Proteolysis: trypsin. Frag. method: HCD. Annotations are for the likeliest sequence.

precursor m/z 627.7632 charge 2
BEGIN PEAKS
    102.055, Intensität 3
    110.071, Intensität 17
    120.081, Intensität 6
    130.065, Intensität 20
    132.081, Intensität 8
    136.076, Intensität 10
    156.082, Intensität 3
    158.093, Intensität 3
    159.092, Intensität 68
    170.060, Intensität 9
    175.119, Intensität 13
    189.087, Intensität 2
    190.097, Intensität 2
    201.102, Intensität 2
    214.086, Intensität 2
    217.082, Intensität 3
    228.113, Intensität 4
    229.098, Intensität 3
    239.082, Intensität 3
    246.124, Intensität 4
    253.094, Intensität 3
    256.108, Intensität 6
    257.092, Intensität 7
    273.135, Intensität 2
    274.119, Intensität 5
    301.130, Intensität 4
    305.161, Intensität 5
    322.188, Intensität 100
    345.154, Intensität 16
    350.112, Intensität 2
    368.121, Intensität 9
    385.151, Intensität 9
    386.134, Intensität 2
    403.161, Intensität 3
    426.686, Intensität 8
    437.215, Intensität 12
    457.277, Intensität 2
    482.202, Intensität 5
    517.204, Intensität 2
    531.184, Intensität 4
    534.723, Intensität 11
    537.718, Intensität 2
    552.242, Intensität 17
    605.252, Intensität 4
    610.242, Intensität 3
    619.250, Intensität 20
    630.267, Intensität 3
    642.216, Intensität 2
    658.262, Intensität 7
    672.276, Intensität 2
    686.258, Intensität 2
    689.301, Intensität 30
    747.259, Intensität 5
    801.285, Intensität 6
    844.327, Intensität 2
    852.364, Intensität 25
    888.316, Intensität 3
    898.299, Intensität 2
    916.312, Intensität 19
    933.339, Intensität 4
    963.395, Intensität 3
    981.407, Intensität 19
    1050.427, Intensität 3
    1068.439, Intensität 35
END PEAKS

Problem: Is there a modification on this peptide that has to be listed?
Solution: Nope.

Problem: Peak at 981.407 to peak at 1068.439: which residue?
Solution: Observed difference: 87.032. Matching residue: serine (S). Residue mass: 87.032.

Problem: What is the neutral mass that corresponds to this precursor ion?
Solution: Multiplying (m/z − 1.00728) by 2 gives a neutral mass of 1253.512 Da.

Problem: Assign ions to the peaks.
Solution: y1+ at 175.119, y2+ at 322.188, y3+ at 437.215, y4+ at 552.242, y5+ at 689.301, y5++ at 345.154, y6+ at 852.364, y6++ at 426.686, y7+ at 981.407, y8+ at 1068.439, y8++ at 534.723, b2+ at 274.119, b3+ at 403.161, b7+ at 933.339, y1-NH3+ at 158.093, y2-NH3+ at 305.161, y5-NH3+ at 672.276, y7-H2O+ at 963.395, y7-H2O++ at 482.202, y8-H2O+ at 1050.427, b2-H2O+ at 256.108, b3-H2O+ at 385.151, a2+ at 246.124, prec-NH3++ at 619.250, int SE-CO at 189.087, int SE at 217.082, int HD at 253.094, int YH-CO at 273.135, int YH at 301.130, int HDD at 368.121, int SEYH at 517.204, int YHDD at 531.184, E immonium at 102.055, H immonium at 110.071, F immonium at 120.081, Y immonium at 136.076, W immonium at 159.092

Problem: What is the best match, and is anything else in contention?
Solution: WSEYHDDFR
Match confidence: 0.99

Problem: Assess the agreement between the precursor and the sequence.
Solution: The calculated value is m/z 627.7624, and the resulting error is +1.4 ppm.

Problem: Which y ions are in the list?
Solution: y1, y2, y3, y4, y5, y6, y7 and y8.

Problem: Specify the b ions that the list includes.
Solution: b2, b3 and b7.